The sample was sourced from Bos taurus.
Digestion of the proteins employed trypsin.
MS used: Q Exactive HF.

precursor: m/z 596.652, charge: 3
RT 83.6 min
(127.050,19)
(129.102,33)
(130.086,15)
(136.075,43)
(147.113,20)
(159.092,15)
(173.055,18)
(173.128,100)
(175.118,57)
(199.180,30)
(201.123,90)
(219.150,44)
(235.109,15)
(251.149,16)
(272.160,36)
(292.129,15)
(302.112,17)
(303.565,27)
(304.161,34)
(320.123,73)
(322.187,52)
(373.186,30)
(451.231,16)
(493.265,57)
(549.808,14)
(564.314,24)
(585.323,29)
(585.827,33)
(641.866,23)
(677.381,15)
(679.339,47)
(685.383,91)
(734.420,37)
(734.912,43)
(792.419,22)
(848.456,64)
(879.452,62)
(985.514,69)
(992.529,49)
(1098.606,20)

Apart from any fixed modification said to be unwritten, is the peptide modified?
No modification to report.

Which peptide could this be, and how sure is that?
GDFVSLALHNGLLEFR
Confidence in the match: 0.99
Close rivals: n/a

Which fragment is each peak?
173.055	b2
173.128	int. SL-CO
175.118	y1
201.123	int. SL
251.149	int. LH
272.160	int. SLA
292.129	a3
302.112	b3-H2O
320.123	b3
322.187	y2
451.231	y3
493.265	y8++
549.808	y9++
564.314	y4
585.323	y10++
585.827	y10++ M+1
641.866	y11++
685.383	y12++
734.420	y6
734.912	y13++
848.456	y7
985.514	y8
1098.606	y9

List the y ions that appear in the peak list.
y1, y2, y3, y4, y6, y7, y8, y9, y10, y11, y12 and y13.

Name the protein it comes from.
Agrin (AGRN, A0A3Q1LTY7), residues 1711 to 1726.

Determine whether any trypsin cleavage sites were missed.
Zero missed sites.

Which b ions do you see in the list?
b2 and b3.